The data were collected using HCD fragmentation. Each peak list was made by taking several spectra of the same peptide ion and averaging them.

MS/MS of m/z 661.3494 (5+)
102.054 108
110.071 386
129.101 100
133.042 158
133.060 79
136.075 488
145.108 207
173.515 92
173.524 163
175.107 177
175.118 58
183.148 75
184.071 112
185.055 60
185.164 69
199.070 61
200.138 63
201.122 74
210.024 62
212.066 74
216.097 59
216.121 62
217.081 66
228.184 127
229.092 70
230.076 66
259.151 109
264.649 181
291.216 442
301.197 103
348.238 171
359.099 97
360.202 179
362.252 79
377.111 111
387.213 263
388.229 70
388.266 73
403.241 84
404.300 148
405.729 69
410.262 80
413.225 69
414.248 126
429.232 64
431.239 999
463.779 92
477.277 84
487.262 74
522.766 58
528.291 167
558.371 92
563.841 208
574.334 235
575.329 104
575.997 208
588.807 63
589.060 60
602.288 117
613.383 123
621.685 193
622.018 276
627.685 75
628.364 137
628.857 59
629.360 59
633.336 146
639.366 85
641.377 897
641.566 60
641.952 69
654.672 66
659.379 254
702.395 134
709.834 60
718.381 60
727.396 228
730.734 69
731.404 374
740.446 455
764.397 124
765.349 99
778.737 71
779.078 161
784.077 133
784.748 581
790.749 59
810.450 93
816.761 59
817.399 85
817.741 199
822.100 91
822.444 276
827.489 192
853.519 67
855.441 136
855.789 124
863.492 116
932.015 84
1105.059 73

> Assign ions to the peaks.
- 291.216: y1
- 348.238: y2
- 477.277: y3
- 574.334: y4
- 827.489: y6
- 414.248: y6++
- 463.779: y7++
- 563.841: y9++
- 628.364: y10++
- 817.399: y18+++
- 259.151: b1
- 360.202: b2
- 431.239: b3
- 528.291: b4
- 641.377: b5
- 740.446: b6
- 727.396: y12-H3PO4++
- 863.492: y13-H3PO4++
- 932.015: y14-H3PO4++
- 413.225: b3-H2O
- 403.241: a3
- 613.383: a5
- 199.070: int. SE-H2O
- 201.122: int. SI
- 217.081: int. SE
- 359.099: int. C(cam)SE-H2O
- 377.111: int. C(cam)SE
- 410.262: int. HK(itraq4)
- 429.232: int. ESIV
- 102.054: imm(E)
- 110.071: imm(H)
- 133.042: imm(C(cam))
- 145.108: tag ion
- 575.329: y4 M+1
- 628.857: y10++ M+1
- 629.360: y10++ M+2
- 817.741: y18+++ M+1

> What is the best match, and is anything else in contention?
(itraq4)-NTAPLVIC(cam)SELHK(itraq4)S(ph)EESIVPRPEGK(itraq4) - strong; or (itraq4)-NTAPLVIC(cam)SELHK(itraq4)SEES(ph)IVPRPEGK(itraq4) - very weak
The peaks do not settle the modification site.